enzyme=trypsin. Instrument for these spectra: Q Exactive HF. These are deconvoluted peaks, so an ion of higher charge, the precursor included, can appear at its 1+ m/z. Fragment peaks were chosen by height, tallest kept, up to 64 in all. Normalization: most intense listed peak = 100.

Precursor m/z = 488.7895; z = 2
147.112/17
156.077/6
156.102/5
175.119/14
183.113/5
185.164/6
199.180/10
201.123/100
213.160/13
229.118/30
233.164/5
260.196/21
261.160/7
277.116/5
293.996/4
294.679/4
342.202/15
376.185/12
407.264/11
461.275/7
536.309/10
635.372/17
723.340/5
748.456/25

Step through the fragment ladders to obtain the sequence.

The 2+ precursor at m/z 488.7895 corresponds to a neutral mass of 975.564 Da.

With water plus a proton (19.018) as the starting point, the y ladder from the C-terminus reads:
y1 147.112: +128.094 = K
y2 260.196: +113.084 = L/I
y3 407.264: +147.068 = F
y4 536.309: +129.045 = E
y5 635.372: +99.063 = V
y6 748.456: +113.084 = L/I
Difference between MH+ and the last y ion: 228.12 = a gap (could be D + L/I, or E + V, in either order)

b series | from N-terminus | start H+ (1.007):
b2 229.118: +228.111 = a gap (could be D + L/I, or E + V, or M + P, in either order)
b3 342.202: +113.084 = L/I

So far the sequence reads <228.111>LVEFLK, with masses in place of the unread parts. L = Leu or Ile.

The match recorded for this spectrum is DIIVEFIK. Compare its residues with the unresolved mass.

228.111 = DI (calculated 228.111)
Its calculated mass is 975.564 Da, and the precursor gives 975.564.

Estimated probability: 99%
Fragment ions: 201.123 = a2, 229.118 = b2, 748.456 = y6, 260.196 = y2, 147.112 = y1, 635.372 = y5, 342.202 = b3, 213.160 = IV internal, 376.185 = VEF internal, 407.264 = y3, 536.309 = y4, 261.160 = FI internal, 185.164 = IV-28 internal, 277.116 = EF internal, 233.164 = FI-28 internal